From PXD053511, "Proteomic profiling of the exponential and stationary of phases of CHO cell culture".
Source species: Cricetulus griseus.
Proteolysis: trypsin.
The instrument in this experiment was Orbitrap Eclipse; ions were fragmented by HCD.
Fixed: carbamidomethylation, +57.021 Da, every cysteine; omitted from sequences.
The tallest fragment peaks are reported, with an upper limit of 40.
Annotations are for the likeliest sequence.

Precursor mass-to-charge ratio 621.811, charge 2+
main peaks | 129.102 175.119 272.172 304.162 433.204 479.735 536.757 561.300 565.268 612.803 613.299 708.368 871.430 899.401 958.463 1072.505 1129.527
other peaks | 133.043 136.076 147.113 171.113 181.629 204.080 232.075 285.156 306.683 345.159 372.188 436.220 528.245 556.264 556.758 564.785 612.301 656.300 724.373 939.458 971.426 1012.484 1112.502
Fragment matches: 175.12 is y1, 304.16 is y2, 433.20 is y3, 561.30 is y4, 708.37 is y5, 871.43 is y6, 436.22 is y6++, 958.46 is y7, 479.74 is y7++, 1072.51 is y8, 536.76 is y8++, 1129.53 is y9, 565.27 is y9++, 171.11 is b2, 285.16 is b3, 372.19 is b4, 939.46 is b8, 528.25 is y8-NH3++, 1112.50 is y9-NH3, 556.26 is y9-H2O++, 556.76 is y9-NH3++, 612.80 is precursor-H2O++, 613.30 is precursor-NH3++, 136.08 is imm(Y)
Suggested sequence: IGNSYFKEER
Confidence: 0.99
Other possibilities: nothing close
Modifications: none; Explained intensity: 78%; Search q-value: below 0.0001; Order taken from the database: none